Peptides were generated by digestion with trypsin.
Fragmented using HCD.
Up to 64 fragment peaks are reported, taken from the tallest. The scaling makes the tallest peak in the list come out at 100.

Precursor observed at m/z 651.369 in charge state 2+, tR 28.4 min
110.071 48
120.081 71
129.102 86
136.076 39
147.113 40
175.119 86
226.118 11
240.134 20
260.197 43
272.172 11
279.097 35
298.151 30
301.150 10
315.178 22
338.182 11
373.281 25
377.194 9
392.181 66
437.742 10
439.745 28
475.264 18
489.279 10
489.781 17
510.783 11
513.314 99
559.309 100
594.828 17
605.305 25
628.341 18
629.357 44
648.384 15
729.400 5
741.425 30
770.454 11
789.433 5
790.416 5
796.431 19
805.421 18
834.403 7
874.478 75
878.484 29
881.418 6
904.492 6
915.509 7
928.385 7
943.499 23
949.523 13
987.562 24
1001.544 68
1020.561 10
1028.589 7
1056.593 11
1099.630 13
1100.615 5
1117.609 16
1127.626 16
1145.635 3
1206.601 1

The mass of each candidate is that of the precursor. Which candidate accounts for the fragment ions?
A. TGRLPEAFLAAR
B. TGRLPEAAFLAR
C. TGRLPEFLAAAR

Option: B; peptide: TGRLPEAAFLAR. Matched b and y ions by option: 8 for A, 10 for B and 8 for C.

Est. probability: 0.99
Assigned peaks: y1 (175.119), y6 (648.384), y8 (874.478), y8^2+ (437.742), y9 (987.562), b3 (315.178), b8 (796.431), b9 (943.499), b10 (1056.593), b11 (1127.626), y4-17 (489.279), b3-17 (298.151), a9 (915.509), a10 (1028.589), a11 (1099.630), imm(F) (120.081)